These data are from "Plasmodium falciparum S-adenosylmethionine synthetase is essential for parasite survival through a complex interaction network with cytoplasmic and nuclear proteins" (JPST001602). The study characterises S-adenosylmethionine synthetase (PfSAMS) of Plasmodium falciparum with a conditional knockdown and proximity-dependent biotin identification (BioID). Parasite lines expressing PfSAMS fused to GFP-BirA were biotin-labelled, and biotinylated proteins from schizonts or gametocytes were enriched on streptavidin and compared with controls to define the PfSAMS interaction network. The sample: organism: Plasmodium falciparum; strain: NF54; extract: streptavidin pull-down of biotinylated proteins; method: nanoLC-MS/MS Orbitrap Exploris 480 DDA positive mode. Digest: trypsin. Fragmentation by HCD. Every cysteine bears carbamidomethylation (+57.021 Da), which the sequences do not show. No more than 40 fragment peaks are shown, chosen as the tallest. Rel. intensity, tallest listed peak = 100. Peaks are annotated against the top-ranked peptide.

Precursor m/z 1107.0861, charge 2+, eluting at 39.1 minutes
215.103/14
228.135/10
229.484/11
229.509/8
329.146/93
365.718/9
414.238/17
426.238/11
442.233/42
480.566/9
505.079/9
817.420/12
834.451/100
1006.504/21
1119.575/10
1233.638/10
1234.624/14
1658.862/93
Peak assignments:
mz,ion
834.45,y7
1006.50,y9 +GD
1119.58,y10 +I
1233.64,y11 +N
1658.86,y15
215.10,b2 +DV
329.15,b3 +N
442.23,b4 +L
817.42,y7-NH3
414.24,a4
228.14,int(NL)
426.24,int(LPTN)
Top hit: DVNLLPTNINIGDPGITQYR
Estimated confidence: 0.90
Formula: C97H157N27O32 | Intensity explained: 88% | Backbone bonds with an ion: 8 of 19 | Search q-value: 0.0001 | Observed mass: 2212.158 Da | Residues the ladder does not order: D1-V2, P6-I9, G12-D13, P14-R20